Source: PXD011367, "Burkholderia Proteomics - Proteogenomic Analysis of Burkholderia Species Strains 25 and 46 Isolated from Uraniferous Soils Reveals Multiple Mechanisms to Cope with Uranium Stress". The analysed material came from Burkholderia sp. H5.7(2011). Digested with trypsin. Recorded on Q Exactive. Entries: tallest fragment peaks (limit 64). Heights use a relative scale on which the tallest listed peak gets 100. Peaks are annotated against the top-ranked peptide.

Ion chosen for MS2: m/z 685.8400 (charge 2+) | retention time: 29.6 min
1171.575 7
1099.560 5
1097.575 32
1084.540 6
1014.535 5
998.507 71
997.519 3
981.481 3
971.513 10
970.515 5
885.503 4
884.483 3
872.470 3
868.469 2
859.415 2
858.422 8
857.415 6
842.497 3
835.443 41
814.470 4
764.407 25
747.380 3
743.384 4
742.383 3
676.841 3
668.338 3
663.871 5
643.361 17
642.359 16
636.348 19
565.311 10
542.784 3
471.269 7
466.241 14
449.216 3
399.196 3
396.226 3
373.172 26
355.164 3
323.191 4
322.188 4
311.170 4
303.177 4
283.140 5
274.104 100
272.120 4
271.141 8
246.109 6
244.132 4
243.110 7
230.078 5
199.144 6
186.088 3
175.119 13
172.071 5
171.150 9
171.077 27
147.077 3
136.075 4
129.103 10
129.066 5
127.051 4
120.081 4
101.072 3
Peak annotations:
175.12,y1 +R
303.18,y2 +Q
466.24,y3 +Y
565.31,y4 +V
636.35,y5 +A
764.41,y6 +Q
835.44,y7 +A
998.51,y8 +Y
1097.58,y9 +V
274.10,b2 +TD[Carbamidomethyl]
373.17,b3 +V
449.22,y3-17
747.38,y6-17
981.48,y8-17
355.16,b3-18
246.11,a2
676.84,precursor-18^2+
271.14,AQA internal
101.07,immonium Q
136.08,immonium Y
Sequence: TD[Carbamidomethyl]VYAQAVYQR [0.60]; or [Carbamidomethyl]-TDVYAQAVYQR [0.15]